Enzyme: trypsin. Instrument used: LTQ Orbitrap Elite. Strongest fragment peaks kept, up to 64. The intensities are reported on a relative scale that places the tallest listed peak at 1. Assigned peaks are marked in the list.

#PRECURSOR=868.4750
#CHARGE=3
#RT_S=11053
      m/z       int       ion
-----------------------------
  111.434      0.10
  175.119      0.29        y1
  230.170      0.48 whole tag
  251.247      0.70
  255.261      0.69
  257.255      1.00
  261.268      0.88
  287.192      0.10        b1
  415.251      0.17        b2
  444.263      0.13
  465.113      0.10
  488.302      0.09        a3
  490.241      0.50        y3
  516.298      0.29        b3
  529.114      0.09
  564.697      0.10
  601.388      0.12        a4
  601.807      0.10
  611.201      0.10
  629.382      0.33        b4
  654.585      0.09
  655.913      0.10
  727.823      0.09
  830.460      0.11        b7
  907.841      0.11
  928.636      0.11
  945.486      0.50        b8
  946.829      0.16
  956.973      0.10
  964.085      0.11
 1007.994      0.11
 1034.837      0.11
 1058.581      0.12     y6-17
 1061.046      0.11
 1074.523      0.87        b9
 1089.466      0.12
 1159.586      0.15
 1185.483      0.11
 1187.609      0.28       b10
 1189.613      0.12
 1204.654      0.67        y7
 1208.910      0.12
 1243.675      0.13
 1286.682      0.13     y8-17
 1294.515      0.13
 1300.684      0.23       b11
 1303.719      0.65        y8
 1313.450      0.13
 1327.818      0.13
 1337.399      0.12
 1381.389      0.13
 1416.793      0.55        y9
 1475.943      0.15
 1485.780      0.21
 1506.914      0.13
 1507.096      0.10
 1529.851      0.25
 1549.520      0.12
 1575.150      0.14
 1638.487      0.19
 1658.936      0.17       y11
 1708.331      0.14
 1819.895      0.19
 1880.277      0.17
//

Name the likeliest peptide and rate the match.
(+229.16)-GQTLGGSDELLVEIK(+229.16)DWER, very high, 99%

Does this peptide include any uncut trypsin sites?
1 missed: after K15.

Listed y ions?
y1, y3, y7, y8, y9 and y11.

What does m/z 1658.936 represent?
m/z 1658.936 is y11: the last 11 residues (ELLVEIKDWER), charge 1+.